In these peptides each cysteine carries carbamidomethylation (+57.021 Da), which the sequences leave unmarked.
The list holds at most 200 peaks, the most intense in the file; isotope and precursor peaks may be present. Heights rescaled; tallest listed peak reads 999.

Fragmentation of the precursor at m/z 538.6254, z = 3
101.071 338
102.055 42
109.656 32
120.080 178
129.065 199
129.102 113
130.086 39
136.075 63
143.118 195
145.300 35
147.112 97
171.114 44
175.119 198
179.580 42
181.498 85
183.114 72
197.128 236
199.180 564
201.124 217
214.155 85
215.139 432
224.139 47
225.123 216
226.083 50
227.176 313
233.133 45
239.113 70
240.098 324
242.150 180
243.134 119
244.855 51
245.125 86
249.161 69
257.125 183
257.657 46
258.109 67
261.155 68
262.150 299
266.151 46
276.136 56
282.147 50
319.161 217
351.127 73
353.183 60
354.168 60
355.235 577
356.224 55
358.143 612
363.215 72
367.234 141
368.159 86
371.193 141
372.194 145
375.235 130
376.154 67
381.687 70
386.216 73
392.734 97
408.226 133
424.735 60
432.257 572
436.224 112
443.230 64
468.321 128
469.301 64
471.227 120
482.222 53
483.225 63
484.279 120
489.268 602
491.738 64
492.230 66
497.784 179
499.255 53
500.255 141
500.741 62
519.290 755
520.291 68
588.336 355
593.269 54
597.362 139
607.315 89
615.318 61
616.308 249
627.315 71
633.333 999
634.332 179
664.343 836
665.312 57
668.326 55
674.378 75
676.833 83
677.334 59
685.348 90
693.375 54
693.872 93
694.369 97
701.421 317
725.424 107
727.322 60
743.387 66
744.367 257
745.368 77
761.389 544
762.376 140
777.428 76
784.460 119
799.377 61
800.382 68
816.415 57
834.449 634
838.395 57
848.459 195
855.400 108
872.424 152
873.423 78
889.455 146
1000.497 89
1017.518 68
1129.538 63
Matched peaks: 175.119 = y1 | 262.150 = y2 | 375.235 = y3 | 432.257 = y4 | 519.290 = y5 | 633.333 = y6 | 761.389 = y7 | 889.455 = y8 | 1017.518 = y9 | 227.176 = b2 | 355.235 = b3 | 468.321 = b4 | 597.362 = b5 | 725.424 = b6 | 245.125 = y2-NH3 | 615.318 = y6-H2O | 616.308 = y6-NH3 | 743.387 = y7-H2O | 744.367 = y7-NH3 | 372.194 = y7-H2O 2+ | 872.424 = y8-NH3 | 436.224 = y8-H2O 2+ | 1000.497 = y9-NH3 | 500.255 = y9-H2O 2+ | 500.741 = y9-NH3 2+ | 1129.538 = y10-NH3 | 685.348 = y12-H2O 2+ | 199.180 = a2 | 353.183 = QLE-H2O internal | 371.193 = QLE internal | 484.279 = LQLE internal | 499.255 = QLEQ internal | 101.071 = Q immonium | 102.055 = E immonium | 520.291 = y5 M+1 | 634.332 = y6 M+1 | 745.368 = y7-NH3 M+1 | 873.423 = y8-NH3 M+1
Peptide: LLQLEQQQNSGLSR (confident, 99%)
PTMs: none | Chemical formula: C67H116N22O24 | Monoisotopic mass: 1612.8533 Da | Error: +0.7 ppm | Backbone bonds with an ion: 12 of 13 | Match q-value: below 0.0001 | Organism: Toxoplasma gondii | Measured neutral mass: 1612.854 Da | Order taken from the database: none
Likely interfering peptide: EIGIGAQFGGK (2+, m/z 538.79): 147.112 = y1 | 243.134 = b2 | 261.155 = y3 | 408.226 = y4 | 664.343 = y7 | 777.428 = y8 | 834.449 = y9

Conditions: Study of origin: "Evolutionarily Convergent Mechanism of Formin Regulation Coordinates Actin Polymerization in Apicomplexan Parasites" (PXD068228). Organism of origin: Toxoplasma gondii ME49. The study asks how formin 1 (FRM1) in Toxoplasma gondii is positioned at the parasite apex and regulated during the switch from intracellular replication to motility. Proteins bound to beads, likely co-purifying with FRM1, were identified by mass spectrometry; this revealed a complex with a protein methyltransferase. Experimental condition: strain: ME49; extract: in-gel tryptic digest. For digestion, trypsin was used. Run on Orbitrap Eclipse.